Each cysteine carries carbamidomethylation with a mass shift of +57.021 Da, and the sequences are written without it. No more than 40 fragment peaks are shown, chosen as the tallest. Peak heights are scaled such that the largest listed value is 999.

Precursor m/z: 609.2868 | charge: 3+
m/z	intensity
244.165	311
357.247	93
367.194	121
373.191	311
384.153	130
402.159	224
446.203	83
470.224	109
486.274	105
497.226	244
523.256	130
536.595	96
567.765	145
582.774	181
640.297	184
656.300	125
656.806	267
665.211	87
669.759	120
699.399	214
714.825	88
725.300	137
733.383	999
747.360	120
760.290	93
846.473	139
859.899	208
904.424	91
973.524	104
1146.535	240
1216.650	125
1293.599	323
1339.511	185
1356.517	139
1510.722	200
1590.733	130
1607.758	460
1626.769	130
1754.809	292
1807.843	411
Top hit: AENSIFGSPEADNLLPK + an aluminium ion in place of three protons (+23.958 Da) (site open)
Probability correct: 0.90
Taxon: Akkermansia muciniphila
Ion assignments:
ion	m/z
y_2	244.165
y_3	357.247
b_4-H2O	384.153
b_4	402.159
y_11 2+	582.774
y_6	699.399
y_14-H2O 2+	747.360
y_11-H2O	1146.535
y_12-H2O	1293.599
b_13	1356.517
y_15-H2O	1607.758
y_16	1754.809

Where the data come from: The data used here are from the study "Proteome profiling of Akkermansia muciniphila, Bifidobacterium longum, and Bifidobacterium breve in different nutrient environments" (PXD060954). Sample organism: Akkermansia muciniphila ATCC BAA-835. The sample: strain: ATCC BAA-835; treatment: monoculture; medium: BHI base medium; material: cell pellet; time: 24 h. The protease used was trypsin. Spectrometer: timsTOF Pro.